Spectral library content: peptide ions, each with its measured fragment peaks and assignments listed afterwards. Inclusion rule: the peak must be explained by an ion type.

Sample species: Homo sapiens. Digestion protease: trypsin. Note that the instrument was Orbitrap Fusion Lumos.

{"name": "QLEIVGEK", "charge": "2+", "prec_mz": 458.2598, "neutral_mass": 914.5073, "msms": [[101.071, 144, "a1+"], [102.055, 228, "E immonium"], [129.102, 915, "y1-H2O+"], [130.086, 502, "y1-NH3+"], [147.112, 999, "y1+"], [214.155, 284, "a2+"], [224.138, 148, "b2-H2O+"], [268.131, 144, "internal-VGE-H2O"], [286.140, 119, "internal-VGE"], [333.177, 703, "y3+"], [354.168, 188, "b3-NH3+"], [399.224, 273, "internal-EIVG"], [432.247, 494, "y4+"], [449.256, 613, "precursor-H2O++"], [466.265, 125, "b4-H2O+"], [545.331, 233, "y5+"], [674.377, 476, "y6+"]]}
Estimated probability: 99%

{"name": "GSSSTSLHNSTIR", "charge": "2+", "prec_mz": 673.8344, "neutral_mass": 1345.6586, "msms": [[175.119, 245, "y1+"], [214.081, 93, "b3-H2O+"], [364.192, 91, "y6++"], [464.252, 88, "y8++"], [476.285, 104, "y4+"], [514.776, 136, "y9++"], [558.294, 146, "y10++"], [590.325, 383, "y5+"], [601.814, 153, "y11++"], [645.332, 141, "y12++"], [664.832, 176, "precursor-H2O++"], [727.384, 999, "y6+"], [840.466, 274, "y7+"], [927.500, 488, "y8+"], [1028.552, 250, "y9+"], [1115.580, 129, "y10+"]]}
Estimated probability: 99%

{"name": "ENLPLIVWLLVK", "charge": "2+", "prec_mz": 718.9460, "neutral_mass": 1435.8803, "msms": [[147.113, 80, "y1+"], [183.149, 141, "internal-LP-CO"], [211.144, 211, "internal-LP"], [216.098, 89, "a2+"], [226.082, 419, "b2-H2O+"], [244.092, 935, "b2+"], [324.226, 140, "internal-LPL"], [357.178, 88, "b3+"], [399.239, 124, "internal-IVW"], [472.351, 85, "y4+"], [512.322, 143, "internal-LIVW"], [540.861, 79, "y9++"], [658.427, 195, "y5+"], [722.461, 201, "internal-PLIVWL"], [757.496, 293, "y6+"], [870.578, 343, "y7+"], [983.660, 137, "y8+"], [1080.716, 999, "y9+"]]}
Estimated probability: 99%

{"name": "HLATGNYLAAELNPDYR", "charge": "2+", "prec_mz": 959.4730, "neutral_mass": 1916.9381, "msms": [[175.120, 255, "y1+"], [223.155, 808, "a2+"], [251.150, 991, "b2+"], [304.176, 431, "b3-H2O+"], [322.187, 152, "b3+"], [338.182, 999, "y2+"], [550.260, 267, "y4+"], [977.473, 188, "y8+"], [1048.502, 544, "y9+"], [1438.709, 159, "y12+"], [1596.752, 471, "y14+"], [1667.791, 813, "y15+"]]}
Estimated probability: 99%